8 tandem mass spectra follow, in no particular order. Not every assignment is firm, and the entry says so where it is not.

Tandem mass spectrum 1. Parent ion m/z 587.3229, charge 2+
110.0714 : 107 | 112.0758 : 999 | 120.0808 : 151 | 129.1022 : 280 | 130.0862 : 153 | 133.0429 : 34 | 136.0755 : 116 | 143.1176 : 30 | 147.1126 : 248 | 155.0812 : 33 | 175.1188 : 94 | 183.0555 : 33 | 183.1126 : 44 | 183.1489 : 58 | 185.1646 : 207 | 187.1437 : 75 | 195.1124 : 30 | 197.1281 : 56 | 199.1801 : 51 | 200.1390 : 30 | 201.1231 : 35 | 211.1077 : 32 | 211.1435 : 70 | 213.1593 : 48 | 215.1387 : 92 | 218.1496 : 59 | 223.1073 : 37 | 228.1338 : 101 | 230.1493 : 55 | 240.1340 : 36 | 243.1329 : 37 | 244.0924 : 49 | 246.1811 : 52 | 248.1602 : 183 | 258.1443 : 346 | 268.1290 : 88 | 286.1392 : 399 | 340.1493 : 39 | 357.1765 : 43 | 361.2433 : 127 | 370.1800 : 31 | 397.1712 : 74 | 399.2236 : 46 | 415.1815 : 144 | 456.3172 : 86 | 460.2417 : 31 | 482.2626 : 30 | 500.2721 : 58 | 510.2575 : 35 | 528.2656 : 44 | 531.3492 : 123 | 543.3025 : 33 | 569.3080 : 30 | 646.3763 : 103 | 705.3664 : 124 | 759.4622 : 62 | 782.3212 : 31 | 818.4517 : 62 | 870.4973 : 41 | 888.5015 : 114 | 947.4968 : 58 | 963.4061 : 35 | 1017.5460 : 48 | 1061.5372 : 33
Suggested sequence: [+27.9949]-KEEIDGLLTK, 0.75; else K[+27.9949]EEIDGLLTK, 0.15
Annotation for the first candidate:
m/z 147.11: y1+
m/z 248.16: y2+
m/z 361.24: y3+
m/z 531.35: y5+
m/z 646.38: y6+
m/z 759.46: y7+
m/z 888.50: y8+
m/z 1017.55: y9+
m/z 286.14: b2+
m/z 415.18: b3+
m/z 528.27: b4+
m/z 130.09: y1-NH3+
m/z 230.15: y2-H2O+
m/z 456.32: y4-H2O+
m/z 870.50: y8-H2O+
m/z 500.27: y9-H2O++
m/z 268.13: b2-H2O+
m/z 397.17: b3-H2O+
m/z 510.26: b4-H2O+
m/z 129.10: a1+
m/z 258.14: a2+
m/z 187.14: int. LT-CO
m/z 197.13: int. LT-H2O
m/z 215.14: int. LT
m/z 243.13: int. EI
m/z 399.22: int. IDGL

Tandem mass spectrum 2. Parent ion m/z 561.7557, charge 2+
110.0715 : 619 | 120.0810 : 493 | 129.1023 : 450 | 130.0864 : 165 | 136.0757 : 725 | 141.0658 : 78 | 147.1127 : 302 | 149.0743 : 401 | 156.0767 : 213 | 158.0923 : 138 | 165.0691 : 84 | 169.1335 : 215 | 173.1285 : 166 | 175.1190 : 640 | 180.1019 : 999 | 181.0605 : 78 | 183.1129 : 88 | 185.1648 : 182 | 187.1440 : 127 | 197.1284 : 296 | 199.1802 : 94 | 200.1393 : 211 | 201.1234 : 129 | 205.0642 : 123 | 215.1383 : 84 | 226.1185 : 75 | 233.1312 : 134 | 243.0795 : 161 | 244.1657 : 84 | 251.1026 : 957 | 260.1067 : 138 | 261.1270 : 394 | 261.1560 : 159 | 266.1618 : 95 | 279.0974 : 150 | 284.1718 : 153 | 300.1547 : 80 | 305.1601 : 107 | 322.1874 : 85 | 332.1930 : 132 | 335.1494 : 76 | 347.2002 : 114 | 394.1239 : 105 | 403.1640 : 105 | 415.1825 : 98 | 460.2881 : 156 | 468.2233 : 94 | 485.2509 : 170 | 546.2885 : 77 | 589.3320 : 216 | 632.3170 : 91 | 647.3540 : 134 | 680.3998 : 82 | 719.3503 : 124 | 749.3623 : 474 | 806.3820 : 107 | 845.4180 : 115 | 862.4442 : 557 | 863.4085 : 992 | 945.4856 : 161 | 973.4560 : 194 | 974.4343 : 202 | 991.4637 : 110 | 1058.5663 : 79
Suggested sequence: MQGSSFYFR, 0.99
Error: +0.4 ppm
Peptide ends: one end was not made by the enzyme
Annotation:
m/z 175.12: y1+
m/z 322.19: y2+
m/z 485.25: y3+
m/z 632.32: y4+
m/z 719.35: y5+
m/z 806.38: y6+
m/z 863.41: y7+
m/z 991.46: y8+
m/z 260.11: b2+
m/z 158.09: y1-NH3+
m/z 305.16: y2-NH3+
m/z 468.22: y3-NH3+
m/z 973.46: y8-H2O+
m/z 974.43: y8-NH3+
m/z 243.08: b2-NH3+
m/z 120.08: imm. F
m/z 136.08: imm. Y

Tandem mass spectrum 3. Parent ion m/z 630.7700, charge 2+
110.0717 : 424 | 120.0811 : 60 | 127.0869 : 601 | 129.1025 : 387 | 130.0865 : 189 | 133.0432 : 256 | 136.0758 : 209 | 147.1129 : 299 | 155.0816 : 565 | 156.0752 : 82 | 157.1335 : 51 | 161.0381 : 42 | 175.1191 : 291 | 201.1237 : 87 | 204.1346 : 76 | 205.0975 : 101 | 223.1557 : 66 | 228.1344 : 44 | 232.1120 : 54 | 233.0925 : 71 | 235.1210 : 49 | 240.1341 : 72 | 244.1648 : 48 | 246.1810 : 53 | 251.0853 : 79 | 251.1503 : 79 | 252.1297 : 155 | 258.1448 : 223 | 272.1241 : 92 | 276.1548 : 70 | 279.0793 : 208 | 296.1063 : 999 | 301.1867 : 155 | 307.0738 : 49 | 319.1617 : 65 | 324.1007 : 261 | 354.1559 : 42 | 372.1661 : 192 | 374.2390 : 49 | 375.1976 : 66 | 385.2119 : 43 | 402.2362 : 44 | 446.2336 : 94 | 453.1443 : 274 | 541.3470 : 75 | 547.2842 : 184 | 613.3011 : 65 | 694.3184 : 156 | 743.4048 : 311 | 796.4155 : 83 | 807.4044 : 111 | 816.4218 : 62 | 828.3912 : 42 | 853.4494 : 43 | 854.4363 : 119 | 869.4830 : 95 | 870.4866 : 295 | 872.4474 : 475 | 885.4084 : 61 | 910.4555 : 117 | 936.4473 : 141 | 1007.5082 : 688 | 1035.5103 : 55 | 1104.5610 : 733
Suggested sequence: C[+57.0215]YEIM[+15.9949]TAAER as its M+1 isotope, 0.90
Annotation:
m/z 175.12: y1+
m/z 375.20: y3+
m/z 446.23: y4+
m/z 547.28: y5+
m/z 694.32: y6+
m/z 807.40: y7+
m/z 936.45: y8+
m/z 324.10: b2+
m/z 453.14: b3+
m/z 743.40: y7-CH4SO+
m/z 872.45: y8-CH4SO+
m/z 1035.51: y9-CH4SO+
m/z 133.04: a1+
m/z 296.11: a2+
m/z 272.12: int. AAE
m/z 136.08: imm. Y

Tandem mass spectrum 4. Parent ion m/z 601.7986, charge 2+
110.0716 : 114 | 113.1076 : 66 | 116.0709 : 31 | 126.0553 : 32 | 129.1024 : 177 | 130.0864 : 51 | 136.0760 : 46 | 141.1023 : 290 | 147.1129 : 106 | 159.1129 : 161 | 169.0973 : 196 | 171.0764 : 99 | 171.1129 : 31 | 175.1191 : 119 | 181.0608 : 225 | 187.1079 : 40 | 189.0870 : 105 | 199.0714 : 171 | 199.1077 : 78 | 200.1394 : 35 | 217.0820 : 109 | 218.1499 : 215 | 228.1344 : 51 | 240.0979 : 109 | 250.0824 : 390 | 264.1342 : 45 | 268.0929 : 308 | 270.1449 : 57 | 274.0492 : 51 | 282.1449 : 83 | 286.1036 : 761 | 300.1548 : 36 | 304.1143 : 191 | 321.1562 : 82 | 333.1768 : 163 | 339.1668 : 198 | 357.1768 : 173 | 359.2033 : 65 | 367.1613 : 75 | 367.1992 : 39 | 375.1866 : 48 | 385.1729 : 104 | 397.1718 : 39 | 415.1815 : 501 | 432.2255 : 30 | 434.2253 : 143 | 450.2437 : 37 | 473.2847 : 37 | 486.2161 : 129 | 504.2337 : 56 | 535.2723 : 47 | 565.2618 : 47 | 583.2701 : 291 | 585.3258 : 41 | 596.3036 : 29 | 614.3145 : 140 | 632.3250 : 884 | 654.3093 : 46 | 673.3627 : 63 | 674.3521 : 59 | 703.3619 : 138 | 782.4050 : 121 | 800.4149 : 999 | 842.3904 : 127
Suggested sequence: ESSVPAPTTN[+0.9840]AK, 0.99
Error: -0.0 ppm
Taxon: Spodoptera frugiperda
Annotation:
m/z 147.11: y1+
m/z 218.15: y2+
m/z 333.18: y3+
m/z 434.23: y4+
m/z 535.27: y5+
m/z 632.33: y6+
m/z 703.36: y7+
m/z 800.41: y8+
m/z 450.24: y9++
m/z 217.08: b2+
m/z 304.11: b3+
m/z 129.10: y1-H2O+
m/z 130.09: y1-NH3+
m/z 200.14: y2-H2O+
m/z 614.31: y6-H2O+
m/z 782.41: y8-H2O+
m/z 199.07: b2-H2O+
m/z 286.10: b3-H2O+
m/z 385.17: b4-H2O+
m/z 189.09: a2+
m/z 141.10: int. PA-CO
m/z 159.11: int. SV-CO
m/z 169.10: int. PA
m/z 171.11: int. PT-CO
m/z 187.11: int. SV
m/z 199.11: int. PT
m/z 270.14: int. APT
m/z 282.14: int. PTT-H2O
m/z 300.15: int. PTT
m/z 367.20: int. PAPT
m/z 415.18: int. PTTN[+0.9840]
m/z 486.22: int. PTTN[+0.9840]A
m/z 583.27: int. PAPTTN[+0.9840]

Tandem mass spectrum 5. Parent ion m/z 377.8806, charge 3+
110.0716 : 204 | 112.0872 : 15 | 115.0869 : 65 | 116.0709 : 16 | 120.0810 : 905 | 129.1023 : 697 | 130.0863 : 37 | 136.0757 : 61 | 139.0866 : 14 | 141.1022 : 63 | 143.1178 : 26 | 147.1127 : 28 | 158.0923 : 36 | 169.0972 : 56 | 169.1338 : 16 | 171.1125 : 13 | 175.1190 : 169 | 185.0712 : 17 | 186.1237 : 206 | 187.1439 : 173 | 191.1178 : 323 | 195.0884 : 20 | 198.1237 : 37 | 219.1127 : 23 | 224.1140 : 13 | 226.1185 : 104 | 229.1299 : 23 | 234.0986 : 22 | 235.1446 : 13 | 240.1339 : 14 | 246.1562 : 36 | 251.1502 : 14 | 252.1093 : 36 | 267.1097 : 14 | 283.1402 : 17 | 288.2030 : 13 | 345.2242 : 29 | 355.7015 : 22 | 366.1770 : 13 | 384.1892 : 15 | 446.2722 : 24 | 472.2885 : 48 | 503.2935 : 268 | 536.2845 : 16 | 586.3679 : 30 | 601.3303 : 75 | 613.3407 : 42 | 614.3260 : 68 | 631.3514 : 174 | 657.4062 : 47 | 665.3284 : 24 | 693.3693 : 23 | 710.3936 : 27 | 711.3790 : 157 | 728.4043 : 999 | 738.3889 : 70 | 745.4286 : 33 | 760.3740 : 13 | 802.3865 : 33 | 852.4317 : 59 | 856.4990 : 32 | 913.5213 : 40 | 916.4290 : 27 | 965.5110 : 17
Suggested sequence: AFGKPQGTVAR, 0.99
Error: +0.3 ppm
Peptide ends: one end was not made by the enzyme
Annotation:
m/z 175.12: y1+
m/z 246.16: y2+
m/z 345.22: y3+
m/z 446.27: y4+
m/z 503.29: y5+
m/z 631.35: y6+
m/z 728.40: y7+
m/z 856.50: y8+
m/z 913.52: y9+
m/z 219.11: b2+
m/z 158.09: y1-NH3+
m/z 229.13: y2-NH3+
m/z 613.34: y6-H2O+
m/z 614.33: y6-NH3+
m/z 710.39: y7-H2O+
m/z 711.38: y7-NH3+
m/z 355.70: y7-H2O++
m/z 191.12: a2+
m/z 143.12: int. VA-CO
m/z 171.11: int. VA
m/z 186.12: int. GK
m/z 198.12: int. PQ-CO
m/z 226.12: int. PQ
m/z 283.14: int. PQG
m/z 384.19: int. PQGT
m/z 112.09: imm. R-NH3
m/z 120.08: imm. F

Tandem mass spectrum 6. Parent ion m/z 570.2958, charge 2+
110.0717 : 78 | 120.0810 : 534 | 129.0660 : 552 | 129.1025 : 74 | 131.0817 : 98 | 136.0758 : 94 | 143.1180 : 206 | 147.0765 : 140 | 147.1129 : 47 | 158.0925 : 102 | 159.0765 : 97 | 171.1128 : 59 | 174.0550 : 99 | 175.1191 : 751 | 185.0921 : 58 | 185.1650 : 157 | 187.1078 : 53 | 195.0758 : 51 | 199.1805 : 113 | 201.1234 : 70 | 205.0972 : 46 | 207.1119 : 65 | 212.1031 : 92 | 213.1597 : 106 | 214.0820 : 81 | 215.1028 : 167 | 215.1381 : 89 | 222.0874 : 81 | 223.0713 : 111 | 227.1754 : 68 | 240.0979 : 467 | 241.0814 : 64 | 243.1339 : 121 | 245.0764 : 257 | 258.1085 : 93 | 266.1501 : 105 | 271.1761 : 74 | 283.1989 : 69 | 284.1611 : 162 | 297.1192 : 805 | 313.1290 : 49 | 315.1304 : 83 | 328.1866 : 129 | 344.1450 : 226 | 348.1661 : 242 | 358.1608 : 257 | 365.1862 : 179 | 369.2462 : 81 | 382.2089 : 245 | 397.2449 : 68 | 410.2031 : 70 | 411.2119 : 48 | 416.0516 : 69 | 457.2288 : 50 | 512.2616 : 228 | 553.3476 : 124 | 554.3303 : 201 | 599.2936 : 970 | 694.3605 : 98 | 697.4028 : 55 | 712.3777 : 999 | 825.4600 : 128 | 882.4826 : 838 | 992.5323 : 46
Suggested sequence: EQGLLSFW[+3.9949]R, 0.90
Error: -0.1 ppm
Annotation:
m/z 175.12: y1+
m/z 512.26: y3+
m/z 599.29: y4+
m/z 712.38: y5+
m/z 825.46: y6+
m/z 882.48: y7+
m/z 258.11: b2+
m/z 315.13: b3+
m/z 158.09: y1-NH3+
m/z 348.17: y2-NH3+
m/z 694.36: y5-H2O+
m/z 992.53: y8-H2O+
m/z 240.10: b2-H2O+
m/z 241.08: b2-NH3+
m/z 297.12: b3-H2O+
m/z 410.20: b4-H2O+
m/z 143.12: int. GL-CO
m/z 171.11: int. GL
m/z 199.18: int. LL-CO
m/z 201.12: int. LS
m/z 227.18: int. LL
m/z 120.08: imm. F

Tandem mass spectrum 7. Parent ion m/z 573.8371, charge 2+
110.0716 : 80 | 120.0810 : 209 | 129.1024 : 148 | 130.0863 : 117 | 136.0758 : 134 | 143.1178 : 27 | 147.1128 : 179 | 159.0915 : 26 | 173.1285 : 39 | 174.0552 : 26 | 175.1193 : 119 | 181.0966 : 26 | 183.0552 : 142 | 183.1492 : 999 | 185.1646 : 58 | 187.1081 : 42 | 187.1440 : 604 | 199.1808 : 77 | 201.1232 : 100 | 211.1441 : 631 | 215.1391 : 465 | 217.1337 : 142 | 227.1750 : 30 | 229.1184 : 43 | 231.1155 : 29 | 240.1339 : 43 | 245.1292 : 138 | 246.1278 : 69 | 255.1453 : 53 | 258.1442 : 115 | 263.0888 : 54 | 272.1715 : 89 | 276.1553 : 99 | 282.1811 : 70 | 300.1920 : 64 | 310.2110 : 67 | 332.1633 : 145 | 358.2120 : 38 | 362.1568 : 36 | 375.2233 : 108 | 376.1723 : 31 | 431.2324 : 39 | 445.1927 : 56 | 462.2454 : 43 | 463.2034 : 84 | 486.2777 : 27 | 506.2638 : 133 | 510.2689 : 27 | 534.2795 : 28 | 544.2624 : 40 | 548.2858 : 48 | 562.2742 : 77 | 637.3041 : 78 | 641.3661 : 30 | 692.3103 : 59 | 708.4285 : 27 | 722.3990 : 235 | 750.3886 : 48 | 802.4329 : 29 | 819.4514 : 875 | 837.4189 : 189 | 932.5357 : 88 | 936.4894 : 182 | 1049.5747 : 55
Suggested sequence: TLLPFLW[+3.9949]PR, 0.90
Error: -0.1 ppm
Annotation:
m/z 175.12: y1+
m/z 272.17: y2+
m/z 462.25: y3+
m/z 722.40: y5+
m/z 819.45: y6+
m/z 932.54: y7+
m/z 215.14: b2+
m/z 255.15: y2-NH3+
m/z 310.21: b3-H2O+
m/z 187.14: a2+
m/z 358.21: int. LPF
m/z 548.29: int. PFLW[+3.9949]
m/z 120.08: imm. F
m/z 159.09: imm. W

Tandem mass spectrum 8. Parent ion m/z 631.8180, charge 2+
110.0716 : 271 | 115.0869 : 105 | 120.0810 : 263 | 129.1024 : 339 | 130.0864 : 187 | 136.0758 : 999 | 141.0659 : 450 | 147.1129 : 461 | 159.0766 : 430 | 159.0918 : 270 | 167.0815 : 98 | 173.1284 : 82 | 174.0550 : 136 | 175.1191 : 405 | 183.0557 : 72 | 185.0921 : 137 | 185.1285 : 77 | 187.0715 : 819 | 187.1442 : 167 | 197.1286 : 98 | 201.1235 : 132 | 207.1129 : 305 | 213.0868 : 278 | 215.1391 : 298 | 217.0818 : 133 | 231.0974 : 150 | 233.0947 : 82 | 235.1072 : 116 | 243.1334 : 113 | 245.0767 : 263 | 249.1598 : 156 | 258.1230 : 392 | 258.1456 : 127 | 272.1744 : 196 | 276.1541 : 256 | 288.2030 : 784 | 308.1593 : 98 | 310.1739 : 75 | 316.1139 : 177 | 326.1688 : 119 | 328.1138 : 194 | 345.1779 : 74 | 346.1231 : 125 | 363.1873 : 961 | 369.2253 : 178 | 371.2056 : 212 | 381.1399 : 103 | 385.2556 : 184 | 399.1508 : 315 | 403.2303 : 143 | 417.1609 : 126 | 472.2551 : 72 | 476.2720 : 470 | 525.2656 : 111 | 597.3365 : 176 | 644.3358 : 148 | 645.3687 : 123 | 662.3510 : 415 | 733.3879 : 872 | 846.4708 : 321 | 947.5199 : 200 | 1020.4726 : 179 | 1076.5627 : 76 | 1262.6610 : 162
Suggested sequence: ADETIAWISEK, 0.99
Error: +1.9 ppm
Peptide ends: one end was not made by the enzyme
Annotation:
m/z 147.11: y1+
m/z 276.15: y2+
m/z 363.19: y3+
m/z 476.27: y4+
m/z 662.35: y5+
m/z 733.39: y6+
m/z 846.47: y7+
m/z 947.52: y8+
m/z 1076.56: y9+
m/z 187.07: b2+
m/z 316.11: b3+
m/z 417.16: b4+
m/z 129.10: y1-H2O+
m/z 130.09: y1-NH3+
m/z 258.15: y2-H2O+
m/z 345.18: y3-H2O+
m/z 644.34: y5-H2O+
m/z 399.15: b4-H2O+
m/z 159.08: a2+
m/z 173.13: int. IS-CO
m/z 185.13: int. IA
m/z 187.14: int. TI-CO
m/z 197.13: int. TI-H2O
m/z 201.12: int. IS
m/z 213.09: int. ET-H2O
m/z 215.14: int. TI
m/z 217.08: int. SE
m/z 231.10: int. ET
m/z 245.08: int. DE
m/z 258.12: int. AW
m/z 328.11: int. DET-H2O
m/z 346.12: int. DET
m/z 371.21: int. IAW
m/z 472.26: int. TIAW
m/z 159.09: imm. W

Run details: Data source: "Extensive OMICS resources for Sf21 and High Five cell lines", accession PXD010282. The study's record names Spodoptera frugiperda and Trichoplusia ni. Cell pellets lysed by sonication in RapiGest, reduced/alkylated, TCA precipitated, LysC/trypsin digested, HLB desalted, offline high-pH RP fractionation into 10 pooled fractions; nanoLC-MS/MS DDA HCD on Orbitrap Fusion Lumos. The enzyme used for digestion was trypsin. Peaks come from MaxQuant's processed lists, in which most multiply charged fragments are given as 1+.